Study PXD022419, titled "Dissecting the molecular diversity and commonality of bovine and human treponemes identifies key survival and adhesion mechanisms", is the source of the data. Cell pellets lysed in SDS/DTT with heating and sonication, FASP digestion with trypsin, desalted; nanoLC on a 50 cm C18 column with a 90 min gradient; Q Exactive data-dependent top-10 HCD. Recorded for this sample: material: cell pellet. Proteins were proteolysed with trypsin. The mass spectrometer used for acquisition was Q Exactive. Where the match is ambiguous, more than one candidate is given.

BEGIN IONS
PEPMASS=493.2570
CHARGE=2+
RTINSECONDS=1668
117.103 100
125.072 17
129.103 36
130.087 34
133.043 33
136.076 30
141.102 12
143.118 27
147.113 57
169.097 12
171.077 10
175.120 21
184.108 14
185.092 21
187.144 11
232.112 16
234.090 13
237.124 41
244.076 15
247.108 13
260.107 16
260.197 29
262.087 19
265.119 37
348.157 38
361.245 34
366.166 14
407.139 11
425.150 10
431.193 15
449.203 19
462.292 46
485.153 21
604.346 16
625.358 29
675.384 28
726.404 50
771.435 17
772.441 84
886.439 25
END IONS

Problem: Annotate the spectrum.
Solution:
m/z 147.113: y1
m/z 260.197: y2
m/z 361.245: y3
m/z 462.292: y4
m/z 625.358: y5
m/z 726.404: y6
m/z 886.439: y7
m/z 260.107: b2
m/z 129.103: y1-H2O
m/z 130.087: y1-NH3
m/z 232.112: a2
m/z 348.157: internal-TYT-H2O
m/z 366.166: internal-TYT
m/z 407.139: internal-C(+57.02)TY-H2O
m/z 425.150: internal-C(+57.02)TY
m/z 133.043: imm(C(cam))
m/z 136.076: imm(Y)

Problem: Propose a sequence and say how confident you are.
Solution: VC(+57.02)TYTTLK [high, 99%]

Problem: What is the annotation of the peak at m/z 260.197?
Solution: Peak at m/z 260.197, assigned y2: the last 2 residues (LK), charge 1+.

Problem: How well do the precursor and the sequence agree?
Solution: The calculated m/z is 493.2548, so the error is +4.5 ppm.